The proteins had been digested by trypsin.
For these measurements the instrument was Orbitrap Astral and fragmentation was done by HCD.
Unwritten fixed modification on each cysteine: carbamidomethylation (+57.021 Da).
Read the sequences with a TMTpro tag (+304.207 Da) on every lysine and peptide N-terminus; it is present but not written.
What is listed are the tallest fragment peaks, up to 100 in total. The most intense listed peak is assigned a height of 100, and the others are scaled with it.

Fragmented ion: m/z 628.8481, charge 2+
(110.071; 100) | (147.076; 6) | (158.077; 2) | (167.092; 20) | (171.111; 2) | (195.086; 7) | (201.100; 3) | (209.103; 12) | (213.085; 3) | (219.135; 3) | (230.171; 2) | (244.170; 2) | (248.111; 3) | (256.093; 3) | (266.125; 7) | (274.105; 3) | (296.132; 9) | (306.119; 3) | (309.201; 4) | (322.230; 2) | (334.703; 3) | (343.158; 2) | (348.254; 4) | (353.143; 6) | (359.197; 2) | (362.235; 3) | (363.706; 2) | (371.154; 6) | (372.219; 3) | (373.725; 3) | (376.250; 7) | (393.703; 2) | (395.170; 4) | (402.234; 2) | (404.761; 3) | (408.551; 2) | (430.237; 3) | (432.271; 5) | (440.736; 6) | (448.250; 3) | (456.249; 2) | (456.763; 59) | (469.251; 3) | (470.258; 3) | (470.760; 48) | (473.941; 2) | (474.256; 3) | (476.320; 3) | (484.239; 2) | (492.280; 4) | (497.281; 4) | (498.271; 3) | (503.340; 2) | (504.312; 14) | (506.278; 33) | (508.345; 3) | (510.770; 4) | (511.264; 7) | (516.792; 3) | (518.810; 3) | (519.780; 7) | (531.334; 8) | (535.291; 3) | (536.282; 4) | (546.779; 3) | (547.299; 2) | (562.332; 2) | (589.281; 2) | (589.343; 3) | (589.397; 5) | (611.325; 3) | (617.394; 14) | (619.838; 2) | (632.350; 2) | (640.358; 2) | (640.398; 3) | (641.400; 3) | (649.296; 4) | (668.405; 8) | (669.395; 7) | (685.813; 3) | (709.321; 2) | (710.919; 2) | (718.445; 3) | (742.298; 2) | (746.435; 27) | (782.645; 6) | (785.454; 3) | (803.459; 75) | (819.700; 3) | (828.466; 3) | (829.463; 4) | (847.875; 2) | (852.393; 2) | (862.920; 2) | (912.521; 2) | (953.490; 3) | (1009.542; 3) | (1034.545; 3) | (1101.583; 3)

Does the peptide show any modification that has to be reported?
No modifications to list.

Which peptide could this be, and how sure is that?
AQLEGHAVQ
Match probability: 99%

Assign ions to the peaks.
110.071 [H immonium], 803.459 [b5], 470.760 [b6++], 506.278 [b7++], 746.435 [b4], 167.092 [internal-GH-CO], 617.394 [b3], 504.312 [b2], 209.103 [internal-HA], 376.250 [b1], 511.264 [y5], 195.086 [internal-GH], 266.125 [internal-GHA], 147.076 [y1], 589.397 [a3], 497.281 [b7-H2O++], 348.254 [a1], 718.445 [a4], 476.320 [a2], 785.454 [b5-H2O], 619.838 [prec-H2O++], 547.299 [b8-NH3++], 171.111 [internal-AV]

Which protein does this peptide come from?
Neurofilament heavy polypeptide (NEFH, P12036), residues 276 to 284.

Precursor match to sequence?
The calculated m/z is 628.8495, so the error is -2.3 ppm.